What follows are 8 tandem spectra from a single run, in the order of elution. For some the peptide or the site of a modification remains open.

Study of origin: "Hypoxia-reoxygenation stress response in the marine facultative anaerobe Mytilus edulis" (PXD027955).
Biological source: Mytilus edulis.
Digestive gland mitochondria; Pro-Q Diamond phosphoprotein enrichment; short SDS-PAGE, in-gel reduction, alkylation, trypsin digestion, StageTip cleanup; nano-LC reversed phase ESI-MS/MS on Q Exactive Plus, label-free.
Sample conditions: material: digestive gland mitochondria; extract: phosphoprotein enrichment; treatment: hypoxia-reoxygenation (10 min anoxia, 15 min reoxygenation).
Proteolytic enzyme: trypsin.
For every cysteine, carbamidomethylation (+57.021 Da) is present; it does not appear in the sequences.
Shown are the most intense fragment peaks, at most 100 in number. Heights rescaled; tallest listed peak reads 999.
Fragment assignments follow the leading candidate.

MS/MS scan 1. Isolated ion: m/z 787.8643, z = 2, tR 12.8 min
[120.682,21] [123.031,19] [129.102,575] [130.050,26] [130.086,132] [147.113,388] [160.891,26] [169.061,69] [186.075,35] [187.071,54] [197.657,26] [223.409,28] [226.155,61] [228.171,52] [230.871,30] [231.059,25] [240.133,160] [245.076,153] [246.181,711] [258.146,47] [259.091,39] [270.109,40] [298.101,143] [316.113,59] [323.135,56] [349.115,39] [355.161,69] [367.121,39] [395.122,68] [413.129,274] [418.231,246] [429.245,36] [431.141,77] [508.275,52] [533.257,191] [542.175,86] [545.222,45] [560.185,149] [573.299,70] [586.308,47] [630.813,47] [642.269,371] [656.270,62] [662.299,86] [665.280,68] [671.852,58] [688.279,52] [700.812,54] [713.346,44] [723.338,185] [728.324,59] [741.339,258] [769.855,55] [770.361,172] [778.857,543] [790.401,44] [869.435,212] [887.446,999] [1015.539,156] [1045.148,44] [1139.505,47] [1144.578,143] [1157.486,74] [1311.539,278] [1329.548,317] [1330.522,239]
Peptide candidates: no peptide assigned

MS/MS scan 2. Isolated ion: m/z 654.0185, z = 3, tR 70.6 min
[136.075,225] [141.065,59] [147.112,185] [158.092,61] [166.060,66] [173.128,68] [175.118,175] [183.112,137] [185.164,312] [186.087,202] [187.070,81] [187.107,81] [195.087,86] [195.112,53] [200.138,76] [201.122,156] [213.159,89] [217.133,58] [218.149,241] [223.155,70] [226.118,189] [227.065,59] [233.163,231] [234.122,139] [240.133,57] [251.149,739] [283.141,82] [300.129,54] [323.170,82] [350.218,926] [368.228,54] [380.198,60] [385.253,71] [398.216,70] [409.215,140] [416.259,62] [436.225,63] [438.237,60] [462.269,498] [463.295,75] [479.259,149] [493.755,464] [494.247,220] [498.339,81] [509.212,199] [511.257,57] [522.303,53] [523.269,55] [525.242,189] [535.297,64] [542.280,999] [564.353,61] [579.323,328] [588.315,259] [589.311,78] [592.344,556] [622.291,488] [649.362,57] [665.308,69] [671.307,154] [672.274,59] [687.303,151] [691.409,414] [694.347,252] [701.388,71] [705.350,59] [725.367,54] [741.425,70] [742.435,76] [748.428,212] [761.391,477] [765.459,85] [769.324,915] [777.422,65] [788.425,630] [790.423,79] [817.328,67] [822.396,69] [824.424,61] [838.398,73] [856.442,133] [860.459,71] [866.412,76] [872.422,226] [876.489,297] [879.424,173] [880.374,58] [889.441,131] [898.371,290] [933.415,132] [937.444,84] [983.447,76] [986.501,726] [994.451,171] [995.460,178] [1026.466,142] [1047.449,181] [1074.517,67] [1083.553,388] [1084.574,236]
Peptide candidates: no reliable match
Several fragments fit a peptide of similar m/z: LHVIEVGQPPQGNQPFAK [z=3] - 147.112 y1; 218.149 y2; 251.149 b2; 350.218 b3; 462.269 y4; 592.344 b5; 691.409 b6; 761.391 y7; 876.489 b8; 986.501 y9; 1083.553 y10

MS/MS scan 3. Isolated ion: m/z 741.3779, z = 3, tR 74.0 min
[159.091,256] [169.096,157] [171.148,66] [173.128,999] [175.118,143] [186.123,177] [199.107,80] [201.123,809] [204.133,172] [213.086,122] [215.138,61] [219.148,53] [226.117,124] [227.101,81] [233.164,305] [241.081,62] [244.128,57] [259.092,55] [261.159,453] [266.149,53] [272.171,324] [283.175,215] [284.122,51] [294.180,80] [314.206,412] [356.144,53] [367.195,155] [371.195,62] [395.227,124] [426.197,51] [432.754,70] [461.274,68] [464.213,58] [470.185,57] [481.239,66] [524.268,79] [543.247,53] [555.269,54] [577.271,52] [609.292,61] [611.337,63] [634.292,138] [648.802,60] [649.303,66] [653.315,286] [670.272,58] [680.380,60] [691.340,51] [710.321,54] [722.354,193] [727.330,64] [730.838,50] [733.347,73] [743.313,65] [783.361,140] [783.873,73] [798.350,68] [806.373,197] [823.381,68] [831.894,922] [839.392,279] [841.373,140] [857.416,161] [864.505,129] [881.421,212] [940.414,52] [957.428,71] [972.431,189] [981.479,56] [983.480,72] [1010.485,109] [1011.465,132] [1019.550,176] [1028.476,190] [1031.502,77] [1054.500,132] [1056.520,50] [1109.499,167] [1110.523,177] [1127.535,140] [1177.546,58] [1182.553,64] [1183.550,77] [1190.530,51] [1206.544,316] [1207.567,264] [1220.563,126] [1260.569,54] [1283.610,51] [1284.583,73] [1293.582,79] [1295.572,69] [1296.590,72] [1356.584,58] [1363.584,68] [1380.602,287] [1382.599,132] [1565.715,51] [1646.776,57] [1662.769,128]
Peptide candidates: no peptide assigned

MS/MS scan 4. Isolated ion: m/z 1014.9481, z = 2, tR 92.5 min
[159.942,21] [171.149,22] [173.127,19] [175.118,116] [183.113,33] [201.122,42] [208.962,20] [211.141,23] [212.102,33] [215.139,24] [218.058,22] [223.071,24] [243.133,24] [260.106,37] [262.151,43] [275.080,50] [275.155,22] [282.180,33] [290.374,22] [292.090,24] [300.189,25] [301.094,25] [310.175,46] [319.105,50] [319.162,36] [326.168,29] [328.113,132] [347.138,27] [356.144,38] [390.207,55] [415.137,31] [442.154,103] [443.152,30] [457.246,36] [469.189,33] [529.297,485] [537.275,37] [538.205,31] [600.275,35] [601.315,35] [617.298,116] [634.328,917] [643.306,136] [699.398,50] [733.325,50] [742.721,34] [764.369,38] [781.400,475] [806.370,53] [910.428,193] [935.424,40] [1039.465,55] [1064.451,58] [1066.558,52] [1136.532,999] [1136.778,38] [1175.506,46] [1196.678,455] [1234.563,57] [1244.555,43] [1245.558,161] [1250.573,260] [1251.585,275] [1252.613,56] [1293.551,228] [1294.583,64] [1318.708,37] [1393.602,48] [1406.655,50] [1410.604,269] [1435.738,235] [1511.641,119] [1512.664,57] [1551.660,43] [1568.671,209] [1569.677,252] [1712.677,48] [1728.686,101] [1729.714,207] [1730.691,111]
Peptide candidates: unidentified
Several fragments fit a peptide of similar m/z: ISVCGTCNPEEFPFQSR [z=2] - 175.118 y1; 201.122 b2; 262.151 y2; 300.189 b3; 390.207 y3; 537.275 y4; 634.328 y5; 781.400 y6; 1136.532 y9; 1250.573 y10; 1410.604 y11; 1568.671 y13

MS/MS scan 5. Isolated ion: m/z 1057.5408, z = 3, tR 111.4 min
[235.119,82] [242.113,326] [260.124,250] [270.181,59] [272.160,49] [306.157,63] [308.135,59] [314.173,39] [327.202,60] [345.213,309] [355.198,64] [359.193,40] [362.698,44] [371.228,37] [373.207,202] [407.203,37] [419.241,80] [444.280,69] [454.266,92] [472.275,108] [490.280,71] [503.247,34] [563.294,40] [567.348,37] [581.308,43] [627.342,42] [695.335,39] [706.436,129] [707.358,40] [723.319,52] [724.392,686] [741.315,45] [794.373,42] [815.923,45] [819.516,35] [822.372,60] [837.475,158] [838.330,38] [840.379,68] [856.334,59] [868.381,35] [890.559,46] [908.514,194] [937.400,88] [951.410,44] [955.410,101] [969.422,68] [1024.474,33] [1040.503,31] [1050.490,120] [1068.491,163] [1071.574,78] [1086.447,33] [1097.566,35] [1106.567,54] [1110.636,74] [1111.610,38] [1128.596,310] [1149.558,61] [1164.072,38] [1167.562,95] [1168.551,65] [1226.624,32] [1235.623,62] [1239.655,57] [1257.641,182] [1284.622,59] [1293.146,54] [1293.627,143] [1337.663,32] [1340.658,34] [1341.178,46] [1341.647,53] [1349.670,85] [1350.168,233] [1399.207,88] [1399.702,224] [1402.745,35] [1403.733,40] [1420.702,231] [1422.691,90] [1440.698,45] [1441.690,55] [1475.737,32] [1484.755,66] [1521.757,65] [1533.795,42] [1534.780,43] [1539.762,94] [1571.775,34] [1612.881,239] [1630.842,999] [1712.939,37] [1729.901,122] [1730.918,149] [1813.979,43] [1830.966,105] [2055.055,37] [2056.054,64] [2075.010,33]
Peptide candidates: not identified
Several fragments fit a peptide of similar m/z: TTGIVMDSGDGVSHTVPIYEGYALPHAILR [z=3] - 260.124 b3; 373.207 b4; 472.275 b5; 706.436 y6; 819.516 y7; 890.559 y8; 1110.636 y10; 1402.745 y12; 1612.881 y14

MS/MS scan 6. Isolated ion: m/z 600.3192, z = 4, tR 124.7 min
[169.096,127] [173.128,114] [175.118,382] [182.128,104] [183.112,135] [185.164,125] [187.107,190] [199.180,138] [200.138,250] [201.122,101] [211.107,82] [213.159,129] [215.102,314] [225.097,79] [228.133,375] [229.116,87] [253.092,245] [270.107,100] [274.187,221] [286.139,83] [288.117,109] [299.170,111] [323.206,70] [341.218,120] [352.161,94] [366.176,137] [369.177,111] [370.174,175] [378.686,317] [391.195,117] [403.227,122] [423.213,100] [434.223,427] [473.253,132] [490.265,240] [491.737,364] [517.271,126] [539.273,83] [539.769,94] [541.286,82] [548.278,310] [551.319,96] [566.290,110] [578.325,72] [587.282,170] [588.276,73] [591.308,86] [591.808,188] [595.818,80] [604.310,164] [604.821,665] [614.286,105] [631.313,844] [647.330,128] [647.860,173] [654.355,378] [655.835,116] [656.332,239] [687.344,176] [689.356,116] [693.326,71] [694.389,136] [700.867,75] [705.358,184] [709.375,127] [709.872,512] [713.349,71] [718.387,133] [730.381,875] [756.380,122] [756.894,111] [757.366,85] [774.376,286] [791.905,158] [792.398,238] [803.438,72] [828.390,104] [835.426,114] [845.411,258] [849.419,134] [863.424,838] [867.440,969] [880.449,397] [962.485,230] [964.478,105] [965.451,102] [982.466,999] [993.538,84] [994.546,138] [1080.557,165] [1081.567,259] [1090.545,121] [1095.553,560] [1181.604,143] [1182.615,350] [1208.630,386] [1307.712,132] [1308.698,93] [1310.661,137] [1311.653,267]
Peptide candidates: unassigned
Several fragments fit a peptide of similar m/z: VDATVETSLGEKYEVR [z=3] - 175.118 y1; 215.102 b2; 274.187 y2; 286.139 b3; 403.227 y3; 566.290 y4; 694.389 y5; 880.449 y7; 993.538 y8; 1310.661 y11

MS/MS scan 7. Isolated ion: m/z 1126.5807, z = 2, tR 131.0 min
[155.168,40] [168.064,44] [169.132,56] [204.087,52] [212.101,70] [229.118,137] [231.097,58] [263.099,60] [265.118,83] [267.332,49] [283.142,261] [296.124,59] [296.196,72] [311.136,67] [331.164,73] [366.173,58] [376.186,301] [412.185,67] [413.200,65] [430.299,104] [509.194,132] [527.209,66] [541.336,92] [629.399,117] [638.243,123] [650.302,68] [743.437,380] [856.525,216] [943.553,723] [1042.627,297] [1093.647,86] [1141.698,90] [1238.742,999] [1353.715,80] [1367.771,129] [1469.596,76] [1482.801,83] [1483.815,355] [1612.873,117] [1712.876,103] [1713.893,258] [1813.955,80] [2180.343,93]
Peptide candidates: unknown

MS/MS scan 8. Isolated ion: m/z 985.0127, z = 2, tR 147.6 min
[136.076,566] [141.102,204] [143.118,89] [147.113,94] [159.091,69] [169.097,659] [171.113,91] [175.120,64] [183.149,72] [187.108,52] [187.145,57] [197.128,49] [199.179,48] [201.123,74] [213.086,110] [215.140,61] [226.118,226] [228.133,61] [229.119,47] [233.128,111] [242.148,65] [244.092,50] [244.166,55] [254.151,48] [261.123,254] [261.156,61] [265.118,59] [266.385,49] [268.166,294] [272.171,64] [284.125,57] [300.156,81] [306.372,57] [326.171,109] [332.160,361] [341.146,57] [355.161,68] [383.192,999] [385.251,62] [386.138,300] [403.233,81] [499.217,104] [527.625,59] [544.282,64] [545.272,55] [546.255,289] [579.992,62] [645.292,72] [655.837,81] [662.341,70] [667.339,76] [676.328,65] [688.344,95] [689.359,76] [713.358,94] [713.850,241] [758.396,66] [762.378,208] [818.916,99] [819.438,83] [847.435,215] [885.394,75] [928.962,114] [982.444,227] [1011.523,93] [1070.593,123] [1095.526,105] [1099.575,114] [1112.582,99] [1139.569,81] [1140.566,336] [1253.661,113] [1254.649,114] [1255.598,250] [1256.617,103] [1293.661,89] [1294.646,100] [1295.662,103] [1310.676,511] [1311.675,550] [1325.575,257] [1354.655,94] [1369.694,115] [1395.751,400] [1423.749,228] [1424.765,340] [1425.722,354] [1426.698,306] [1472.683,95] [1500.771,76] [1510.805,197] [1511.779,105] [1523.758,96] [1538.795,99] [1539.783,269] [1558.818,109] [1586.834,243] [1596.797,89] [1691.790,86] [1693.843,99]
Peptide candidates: none found